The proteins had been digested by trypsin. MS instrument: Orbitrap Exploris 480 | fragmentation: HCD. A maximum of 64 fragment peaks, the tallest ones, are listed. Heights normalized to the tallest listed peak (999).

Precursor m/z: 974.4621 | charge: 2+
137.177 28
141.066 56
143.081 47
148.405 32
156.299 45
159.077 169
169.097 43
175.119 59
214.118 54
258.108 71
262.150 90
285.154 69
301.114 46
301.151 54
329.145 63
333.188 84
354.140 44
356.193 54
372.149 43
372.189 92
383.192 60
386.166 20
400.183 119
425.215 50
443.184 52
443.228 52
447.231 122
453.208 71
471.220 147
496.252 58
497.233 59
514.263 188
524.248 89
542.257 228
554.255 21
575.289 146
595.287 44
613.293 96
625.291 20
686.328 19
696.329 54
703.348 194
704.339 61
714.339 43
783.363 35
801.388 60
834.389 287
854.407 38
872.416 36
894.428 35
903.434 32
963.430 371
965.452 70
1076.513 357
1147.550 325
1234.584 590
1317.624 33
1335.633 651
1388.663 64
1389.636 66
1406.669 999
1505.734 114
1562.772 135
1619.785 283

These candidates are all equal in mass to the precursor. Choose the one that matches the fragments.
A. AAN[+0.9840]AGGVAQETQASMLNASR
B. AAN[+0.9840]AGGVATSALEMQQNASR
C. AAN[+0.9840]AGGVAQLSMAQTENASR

The answer is B, AAN[+0.9840]AGGVATSALEMQQNASR.

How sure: near certain
Annotation:
141.066	internal SA-18
143.081	b2
159.077	internal SA
175.119	y1
214.118	internal GGV
258.108	b3
262.150	y2
285.154	internal AGGV
301.114	internal N[+0.9840]AGG
301.151	a4
329.145	b4
333.188	y3
386.166	b5
443.184	b6
447.231	y4
514.263	a7
524.248	b7-18
542.257	b7
575.289	y5
595.287	b8-18
613.293	b8
686.328	y6-17
696.329	b9-18
703.348	y6
714.339	b9
783.363	b10-18
834.389	y7
854.407	b11-18
872.416	b11
894.428	y18-18(2+)
903.434	y18(2+)
963.430	y8
965.452	prec-18(2+)
1076.513	y9
1147.550	y10
1234.584	y11
1317.624	y12-18
1335.633	y12
1388.663	y13-18
1389.636	y13-17
1406.669	y13
1505.734	y14
1562.772	y15
1619.785	y16